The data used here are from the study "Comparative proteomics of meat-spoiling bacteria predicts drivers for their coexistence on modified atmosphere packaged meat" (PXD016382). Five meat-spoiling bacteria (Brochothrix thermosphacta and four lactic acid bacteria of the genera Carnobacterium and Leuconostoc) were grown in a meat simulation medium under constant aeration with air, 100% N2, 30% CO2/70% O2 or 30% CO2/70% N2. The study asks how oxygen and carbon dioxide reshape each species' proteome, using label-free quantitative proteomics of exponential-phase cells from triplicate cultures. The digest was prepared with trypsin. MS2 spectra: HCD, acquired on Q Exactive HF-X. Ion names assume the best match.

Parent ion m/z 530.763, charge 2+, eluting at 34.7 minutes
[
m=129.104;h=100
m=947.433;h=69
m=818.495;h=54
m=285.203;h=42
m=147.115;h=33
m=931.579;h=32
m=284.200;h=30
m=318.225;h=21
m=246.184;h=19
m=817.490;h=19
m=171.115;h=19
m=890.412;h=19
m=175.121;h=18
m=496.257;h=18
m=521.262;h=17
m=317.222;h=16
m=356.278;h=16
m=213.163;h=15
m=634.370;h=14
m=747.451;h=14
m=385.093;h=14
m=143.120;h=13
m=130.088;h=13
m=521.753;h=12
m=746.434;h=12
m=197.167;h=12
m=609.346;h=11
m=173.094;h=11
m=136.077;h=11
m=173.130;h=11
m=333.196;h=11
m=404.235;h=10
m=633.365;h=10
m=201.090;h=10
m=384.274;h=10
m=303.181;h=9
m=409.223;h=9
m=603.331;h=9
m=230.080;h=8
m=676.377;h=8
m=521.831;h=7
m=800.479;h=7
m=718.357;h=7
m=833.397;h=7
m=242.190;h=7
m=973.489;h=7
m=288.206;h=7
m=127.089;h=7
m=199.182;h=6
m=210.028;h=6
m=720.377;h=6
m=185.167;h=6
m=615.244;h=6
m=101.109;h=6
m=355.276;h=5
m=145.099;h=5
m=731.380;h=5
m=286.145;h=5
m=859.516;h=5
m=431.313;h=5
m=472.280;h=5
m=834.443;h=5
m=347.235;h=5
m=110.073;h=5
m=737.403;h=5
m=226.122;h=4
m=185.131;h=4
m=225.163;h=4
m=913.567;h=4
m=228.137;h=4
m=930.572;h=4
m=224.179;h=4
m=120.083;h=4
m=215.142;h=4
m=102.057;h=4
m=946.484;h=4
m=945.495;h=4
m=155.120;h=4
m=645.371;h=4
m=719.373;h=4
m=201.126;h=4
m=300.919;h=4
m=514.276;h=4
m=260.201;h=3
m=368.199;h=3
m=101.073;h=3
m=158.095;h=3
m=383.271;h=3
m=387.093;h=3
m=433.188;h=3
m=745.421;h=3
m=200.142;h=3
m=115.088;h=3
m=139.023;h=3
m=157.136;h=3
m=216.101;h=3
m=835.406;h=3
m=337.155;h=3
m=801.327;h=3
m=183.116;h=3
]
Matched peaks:
* 101.073 = Q immonium
* 101.109 = K immonium
* 129.104 = y1-H2O
* 130.088 = y1-NH3
* 143.120 = a2
* 147.115 = y1
* 171.115 = b2
* 200.142 = a3
* 228.137 = b3
* 230.080 = internal GGD
* 333.196 = y2
* 404.235 = y3
* 521.753 = prec-H2O 2+
* 603.331 = y5
* 718.357 = y6
* 833.397 = y7
* 890.412 = y8
* 947.433 = y9
Shortlist:
  IGGDDAQAWK - almost certain, 99%
Modified residues: none; Chemical formula: C46H69N13O16; Theoretical neutral mass: 1059.4985 Da; Matched intensity: 32%; Bonds covered: 8 of 9; Organism: Leuconostoc gelidum; Cleavage: one end was not made by the enzyme